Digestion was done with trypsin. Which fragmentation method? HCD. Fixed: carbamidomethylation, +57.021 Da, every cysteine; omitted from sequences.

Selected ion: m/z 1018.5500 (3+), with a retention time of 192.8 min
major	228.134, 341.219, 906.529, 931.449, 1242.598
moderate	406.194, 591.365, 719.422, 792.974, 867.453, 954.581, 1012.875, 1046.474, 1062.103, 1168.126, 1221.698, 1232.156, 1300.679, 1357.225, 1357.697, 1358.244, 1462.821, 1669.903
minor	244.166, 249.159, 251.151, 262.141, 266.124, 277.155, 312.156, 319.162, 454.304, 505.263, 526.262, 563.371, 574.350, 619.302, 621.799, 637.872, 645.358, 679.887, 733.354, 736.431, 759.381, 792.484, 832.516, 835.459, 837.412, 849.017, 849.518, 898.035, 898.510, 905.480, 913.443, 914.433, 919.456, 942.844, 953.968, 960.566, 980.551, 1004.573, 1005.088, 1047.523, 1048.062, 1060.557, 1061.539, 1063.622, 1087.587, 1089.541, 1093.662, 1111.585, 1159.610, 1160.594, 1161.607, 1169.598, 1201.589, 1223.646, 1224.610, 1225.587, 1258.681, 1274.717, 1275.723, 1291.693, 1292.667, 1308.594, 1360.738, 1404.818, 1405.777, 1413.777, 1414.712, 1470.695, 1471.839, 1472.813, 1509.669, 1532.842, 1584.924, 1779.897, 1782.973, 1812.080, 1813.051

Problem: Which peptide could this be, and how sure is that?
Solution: NILLHQLQSARPVILDPVDPTNNVSGDK - near certain

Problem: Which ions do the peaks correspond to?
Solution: 931.449 -> y9 | 1242.598 -> y12 | 906.529 -> b16^2+ | 341.219 -> b3 | 228.134 -> b2 | 1062.103 -> b19^2+ | 1300.679 -> y24^2+ | 406.194 -> y4 | 719.422 -> b6 | 1046.474 -> y10 | 1168.126 -> y22^2+ | 1232.156 -> y23^2+ | 591.365 -> b5 | 1012.875 -> precursor-17^3+ | 1357.225 -> y25^2+ | 454.304 -> b4 | 849.518 -> b15^2+ 13C | 832.516 -> b7 | 1004.573 -> b18^2+ | 1111.585 -> y21^2+ | 1812.080 -> b16 | 1223.646 -> y23-17^2+ | 849.017 -> b15^2+ | 1413.777 -> y26^2+ | 319.162 -> y3 | 1224.610 -> y12-18 | 914.433 -> y9-17 | 792.484 -> b14^2+ | 619.302 -> y6 | 621.799 -> y12^2+ | 563.371 -> a5 | 1159.610 -> y22-17^2+ | 942.844 -> y26^3+ | 1225.587 -> y12-17 | 960.566 -> b8 | 505.263 -> y5 | 1470.695 -> y14 | 637.872 -> b11^2+ | 1275.723 -> b11 13C | 1779.897 -> y17 | 251.151 -> internal LH | 1274.717 -> b11 | 266.124 -> internal HQ | 526.262 -> internal PTNNV | 913.443 -> y9-18 | 733.354 -> y7 | 1291.693 -> y24-18^2+ | 312.156 -> internal DPV | 262.141 -> y2